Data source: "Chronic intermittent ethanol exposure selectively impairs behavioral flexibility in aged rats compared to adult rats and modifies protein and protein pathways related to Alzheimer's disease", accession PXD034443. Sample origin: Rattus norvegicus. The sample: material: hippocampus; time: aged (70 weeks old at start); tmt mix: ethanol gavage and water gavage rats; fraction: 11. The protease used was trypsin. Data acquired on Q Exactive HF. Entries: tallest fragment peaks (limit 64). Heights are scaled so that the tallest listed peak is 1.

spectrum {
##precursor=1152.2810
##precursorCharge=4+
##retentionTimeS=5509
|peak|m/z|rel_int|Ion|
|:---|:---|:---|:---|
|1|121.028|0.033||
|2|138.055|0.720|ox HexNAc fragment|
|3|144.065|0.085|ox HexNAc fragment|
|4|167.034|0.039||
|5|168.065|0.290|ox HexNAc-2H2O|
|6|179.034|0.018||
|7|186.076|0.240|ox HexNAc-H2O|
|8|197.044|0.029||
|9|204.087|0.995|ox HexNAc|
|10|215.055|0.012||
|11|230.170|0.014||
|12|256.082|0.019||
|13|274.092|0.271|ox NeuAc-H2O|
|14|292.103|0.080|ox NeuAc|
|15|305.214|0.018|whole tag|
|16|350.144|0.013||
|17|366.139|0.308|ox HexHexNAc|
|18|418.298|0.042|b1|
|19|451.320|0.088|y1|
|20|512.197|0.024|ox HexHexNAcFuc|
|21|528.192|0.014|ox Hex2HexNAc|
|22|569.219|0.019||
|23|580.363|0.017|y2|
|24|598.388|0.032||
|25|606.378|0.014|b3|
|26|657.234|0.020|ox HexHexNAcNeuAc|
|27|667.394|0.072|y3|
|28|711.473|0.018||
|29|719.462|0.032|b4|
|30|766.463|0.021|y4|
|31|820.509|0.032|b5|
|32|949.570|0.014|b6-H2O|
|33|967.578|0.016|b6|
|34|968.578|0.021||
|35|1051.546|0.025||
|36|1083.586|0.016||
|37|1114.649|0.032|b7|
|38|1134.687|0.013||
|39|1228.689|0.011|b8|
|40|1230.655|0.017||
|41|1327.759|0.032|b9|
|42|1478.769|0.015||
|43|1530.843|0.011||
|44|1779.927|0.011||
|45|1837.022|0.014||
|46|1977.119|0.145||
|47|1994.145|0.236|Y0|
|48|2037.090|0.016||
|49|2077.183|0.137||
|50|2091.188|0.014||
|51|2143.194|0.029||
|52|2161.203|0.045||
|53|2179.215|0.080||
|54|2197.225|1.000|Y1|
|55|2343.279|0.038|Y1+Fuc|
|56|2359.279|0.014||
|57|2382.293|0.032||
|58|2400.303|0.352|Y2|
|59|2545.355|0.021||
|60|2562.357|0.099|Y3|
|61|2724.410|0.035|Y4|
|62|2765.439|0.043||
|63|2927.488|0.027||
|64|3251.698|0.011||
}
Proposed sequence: [TMTpro]-ISTLTFFNVSEK[TMTpro] with an N-glycan of about 2612 Da, composition not settled
Chance of being right: 0.90